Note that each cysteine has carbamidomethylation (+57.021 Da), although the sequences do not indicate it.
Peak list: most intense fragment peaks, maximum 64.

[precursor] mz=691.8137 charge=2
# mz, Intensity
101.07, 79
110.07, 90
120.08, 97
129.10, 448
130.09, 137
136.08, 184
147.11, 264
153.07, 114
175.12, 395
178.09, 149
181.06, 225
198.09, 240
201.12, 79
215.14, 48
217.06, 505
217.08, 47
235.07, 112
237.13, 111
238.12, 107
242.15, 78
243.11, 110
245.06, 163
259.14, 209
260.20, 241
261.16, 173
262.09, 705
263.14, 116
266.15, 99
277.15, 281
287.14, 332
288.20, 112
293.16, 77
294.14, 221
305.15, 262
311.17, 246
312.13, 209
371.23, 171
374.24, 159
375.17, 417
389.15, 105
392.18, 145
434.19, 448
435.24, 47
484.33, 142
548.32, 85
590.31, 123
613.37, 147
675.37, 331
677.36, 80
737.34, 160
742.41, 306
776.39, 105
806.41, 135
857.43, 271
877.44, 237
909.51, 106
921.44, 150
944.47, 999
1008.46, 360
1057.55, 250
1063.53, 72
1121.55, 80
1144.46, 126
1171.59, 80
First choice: M(ox)NLSDEEIM(ox)IR
Chance of being right: 0.90
Mods: oxidation on M1 and oxidation on M9
Chemical formula: C55H95N15O22S2
Monoisotopic mass: 1381.6218 Da
Error: -6.4 ppm
Intensity explained: 42%
Bonds covered: 9 of 10
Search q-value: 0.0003
Measured neutral mass: 1381.613 Da
Stretches of unproven order: M1-N2
Fragment ions:
175.12: y1
288.20: y2
435.24: y3
548.32: y4
677.36: y5
806.41: y6
921.44: y7
1008.46: y8
1121.55: y9
262.09: b2
375.17: b3
484.33: y4-CH4SO
613.37: y5-CH4SO
742.41: y6-CH4SO
857.43: y7-CH4SO
944.47: y8-CH4SO
1057.55: y9-CH4SO
1171.59: y10-CH4SO
198.09: b2-CH4SO
245.06: b2-NH3
311.17: b3-CH4SO
Apparently also in the isolation window: ATM(ox)SVTWSELNK, 2+, precursor 691.83. Ions: y1 147.11, y2 261.16, y3 374.24, y5 590.31, y6 776.39, y7 877.44

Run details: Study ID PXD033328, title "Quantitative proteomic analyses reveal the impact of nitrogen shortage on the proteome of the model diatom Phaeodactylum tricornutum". Derived from Phaeodactylum tricornutum. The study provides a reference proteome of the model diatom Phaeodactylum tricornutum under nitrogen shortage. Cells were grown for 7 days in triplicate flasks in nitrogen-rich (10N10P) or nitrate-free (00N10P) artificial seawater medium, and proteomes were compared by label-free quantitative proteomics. Experimental condition: strain: Pt1 CCMP2561; material: cells; time: 7 days. Peptides were generated by digestion with trypsin. For these measurements the instrument was Q Exactive HF and fragmentation was done by HCD.